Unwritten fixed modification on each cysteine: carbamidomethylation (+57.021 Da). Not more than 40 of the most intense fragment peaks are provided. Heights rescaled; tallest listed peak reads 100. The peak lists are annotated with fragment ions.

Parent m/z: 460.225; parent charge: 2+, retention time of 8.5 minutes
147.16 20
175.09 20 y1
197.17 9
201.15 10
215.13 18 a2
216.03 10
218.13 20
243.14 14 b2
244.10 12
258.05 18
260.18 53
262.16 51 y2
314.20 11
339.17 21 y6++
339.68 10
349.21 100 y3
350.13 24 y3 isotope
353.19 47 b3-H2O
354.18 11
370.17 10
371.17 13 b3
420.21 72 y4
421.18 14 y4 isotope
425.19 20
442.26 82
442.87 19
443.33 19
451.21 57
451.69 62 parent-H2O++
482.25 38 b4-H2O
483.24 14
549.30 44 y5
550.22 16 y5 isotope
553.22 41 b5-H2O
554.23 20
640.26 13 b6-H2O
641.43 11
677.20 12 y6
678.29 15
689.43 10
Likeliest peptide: EIQEASSR - firm
Mods: none | Elemental formula: C36H62N12O16 | Explained intensity: 57% | Bond coverage: 6 of 7 | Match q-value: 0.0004 | Source protein: SAM domain-containing protein (AB1Y20_010210, A0AB34K6Q6) | Taxon: Prymnesium parvum | Observed mass: 918.435 Da

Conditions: Sampled organism(s): Prymnesium parvum. Lyophilized cells lysed in urea/SDS buffer, sonicated, reduced (DTT), alkylated (IAA), trypsin digested; nanoLC C18 (150 mm) 183-min gradient, Orbitrap Fusion positive mode, data-dependent HCD with ion-trap MS2. Sample details: strain: 12B1; material: lyophilized cell pellet; extract: tryptic peptides (urea/SDS lysate). The peptides come from proteins digested with trypsin. MS/MS on Orbitrap Fusion, fragmentation by CID. Fragment masses are of low resolution, good to about 0.5 m/z.